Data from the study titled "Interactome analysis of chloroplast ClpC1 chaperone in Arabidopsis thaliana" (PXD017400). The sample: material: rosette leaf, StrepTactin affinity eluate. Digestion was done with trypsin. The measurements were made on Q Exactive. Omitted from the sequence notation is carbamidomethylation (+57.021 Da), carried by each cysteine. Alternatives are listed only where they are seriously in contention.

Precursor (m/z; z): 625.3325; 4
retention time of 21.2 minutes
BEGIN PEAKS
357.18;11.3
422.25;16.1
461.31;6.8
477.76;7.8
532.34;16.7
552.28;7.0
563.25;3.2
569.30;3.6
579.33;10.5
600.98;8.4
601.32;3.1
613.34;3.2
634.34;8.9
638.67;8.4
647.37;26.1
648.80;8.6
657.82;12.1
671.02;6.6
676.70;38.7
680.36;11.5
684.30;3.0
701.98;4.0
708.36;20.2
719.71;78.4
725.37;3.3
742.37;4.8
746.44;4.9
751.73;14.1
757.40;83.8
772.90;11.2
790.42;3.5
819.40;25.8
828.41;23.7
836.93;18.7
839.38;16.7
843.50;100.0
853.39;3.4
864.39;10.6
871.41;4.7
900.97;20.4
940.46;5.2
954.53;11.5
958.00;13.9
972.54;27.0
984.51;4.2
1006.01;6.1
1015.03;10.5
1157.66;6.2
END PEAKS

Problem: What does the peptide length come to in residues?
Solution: The peptide is 22 residues long.

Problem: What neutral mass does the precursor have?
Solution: 2497.301 Da; that is (m/z − 1.00728) times 4.

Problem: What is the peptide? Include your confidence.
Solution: EVIENLKQEEEGKEPVDASVKK
Confidence in the match: 99%

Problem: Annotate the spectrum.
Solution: 461.31: y4, 532.34: y5, 647.37: y6, 746.44: y7, 843.50: y8, 422.25: y8^2, 972.54: y9, 1157.66: y11, 579.33: y11^2, 708.36: y13^2, 772.90: y14^2, 836.93: y15^2, 900.97: y16^2, 600.98: y16^3, 638.67: y17^3, 676.70: y18^3, 719.71: y19^3, 757.40: y20^3, 790.42: y21^3, 954.53: b8, 477.76: b8^2, 828.41: b14^2, 1006.01: y18-NH3^2, 680.36: b6-H2O, 819.40: b14-H2O^2, 357.18: IEN internal, 569.30: PVDASV internal

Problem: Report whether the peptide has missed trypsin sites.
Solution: 3 skipped, after K7, K13 and K21.